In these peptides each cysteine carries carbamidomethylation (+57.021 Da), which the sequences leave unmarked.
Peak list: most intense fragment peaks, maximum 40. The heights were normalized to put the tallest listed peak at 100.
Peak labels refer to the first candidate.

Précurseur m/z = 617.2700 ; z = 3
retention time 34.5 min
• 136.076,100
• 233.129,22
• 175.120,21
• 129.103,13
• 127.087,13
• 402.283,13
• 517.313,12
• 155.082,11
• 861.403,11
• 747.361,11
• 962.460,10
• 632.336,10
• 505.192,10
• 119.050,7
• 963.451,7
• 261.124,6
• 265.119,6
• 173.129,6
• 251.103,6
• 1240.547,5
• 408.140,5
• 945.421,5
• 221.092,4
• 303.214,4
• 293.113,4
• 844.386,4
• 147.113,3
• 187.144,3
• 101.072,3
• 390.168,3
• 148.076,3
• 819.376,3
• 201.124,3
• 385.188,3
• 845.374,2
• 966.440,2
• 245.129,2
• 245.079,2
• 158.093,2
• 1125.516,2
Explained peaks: 175.120: y1; 303.214: y2; 402.283: y3; 517.313: y4; 632.336: y5; 747.361: y6; 861.403: y7; 962.460: y8; 1125.516: y9; 1240.547: y10; 221.092: b2; 158.093: y1-17; 844.386: y7-17; 945.421: y8-17; 127.087: GP-28 internal; 155.082: GP internal; 233.129: PY-28 internal; 245.079: ED internal; 261.124: PY internal; 265.119: YT internal; 293.113: YE internal; 390.168: PYE internal; 408.140: YED internal; 505.192: PYED internal; 136.076: immonium Y
Likeliest peptide: YGPYEDYTNDDDVKR (0.99)
Monoisotopic mass: 1848.7802 Da | Bond coverage: 11 of 14 | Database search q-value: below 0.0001

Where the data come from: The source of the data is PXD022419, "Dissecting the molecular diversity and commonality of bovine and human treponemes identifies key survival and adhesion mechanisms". Sample conditions: material: cell pellet. Protein digestion was performed with trypsin. Instrument used: Q Exactive.